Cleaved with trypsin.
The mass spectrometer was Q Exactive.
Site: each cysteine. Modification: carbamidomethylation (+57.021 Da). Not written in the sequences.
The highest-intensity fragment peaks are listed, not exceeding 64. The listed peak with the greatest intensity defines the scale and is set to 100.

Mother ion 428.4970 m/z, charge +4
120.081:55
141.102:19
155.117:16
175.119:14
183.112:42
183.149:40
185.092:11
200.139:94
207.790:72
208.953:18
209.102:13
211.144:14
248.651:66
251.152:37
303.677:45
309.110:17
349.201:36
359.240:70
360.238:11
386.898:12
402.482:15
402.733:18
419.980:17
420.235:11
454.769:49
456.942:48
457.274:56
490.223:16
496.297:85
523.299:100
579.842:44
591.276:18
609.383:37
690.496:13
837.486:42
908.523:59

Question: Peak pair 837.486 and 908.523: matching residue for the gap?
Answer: The spacing of 71.037 matches alanine (A), whose residue mass is 71.037.

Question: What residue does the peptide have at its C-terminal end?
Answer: Arginine [R].

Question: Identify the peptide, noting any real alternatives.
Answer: NLDPLLHADILHALR, 0.99

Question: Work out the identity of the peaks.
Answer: 523.299 y9^2, 200.139 a2, 496.297 y4, 359.240 y3, 248.651 y4^2, 908.523 y8, 457.274 y12^3+i, 454.769 y8^2, 456.942 y12^3, 579.842 y10^2, 837.486 y7, 183.149 PL-CO internal, 609.383 y5, 251.152 LH internal, 349.201 y9^3, 175.119 y1, 211.144 PL internal, 209.102 HA internal, 386.898 y10^3

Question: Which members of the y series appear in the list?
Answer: y1, y3, y4, y5, y7, y8, y9, y10 and y12.